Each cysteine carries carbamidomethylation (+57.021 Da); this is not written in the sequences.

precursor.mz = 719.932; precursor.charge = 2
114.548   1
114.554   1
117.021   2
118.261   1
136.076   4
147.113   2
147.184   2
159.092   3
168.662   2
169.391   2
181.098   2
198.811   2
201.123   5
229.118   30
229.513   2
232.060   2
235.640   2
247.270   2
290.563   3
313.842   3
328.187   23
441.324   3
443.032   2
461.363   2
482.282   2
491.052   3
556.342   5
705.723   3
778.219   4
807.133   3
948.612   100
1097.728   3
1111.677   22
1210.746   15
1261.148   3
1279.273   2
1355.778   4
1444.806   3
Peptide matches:
  VEVYPVELLLVR(+10.01) | 0.70
  anything else | 0.30
Measured neutral mass: 1437.849 Da
Matched peaks: y8 948.612, y9 1111.677, y9^2 556.342, y10 1210.746, b2 229.118, b3 328.187, a2 201.123, imm(Y) 136.076

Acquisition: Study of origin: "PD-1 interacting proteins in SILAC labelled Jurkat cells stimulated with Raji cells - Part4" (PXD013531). The sample is from Homo sapiens. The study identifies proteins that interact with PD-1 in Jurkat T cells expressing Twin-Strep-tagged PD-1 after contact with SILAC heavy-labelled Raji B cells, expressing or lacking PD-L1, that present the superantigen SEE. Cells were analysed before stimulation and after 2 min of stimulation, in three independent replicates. Jurkat-PD-1-OST cells mixed with SILAC heavy (Lys8/Arg10) Raji cells plus SEE, lysed in n-dodecyl-β-maltoside, Strep-Tactin affinity purification, trypsin digestion; Orbitrap Fusion Lumos HCD data-dependent acquisition. For digestion, trypsin was used. For these measurements the instrument was Orbitrap Fusion Lumos. The software merged each recognised isotope cluster into one peak at charge 1.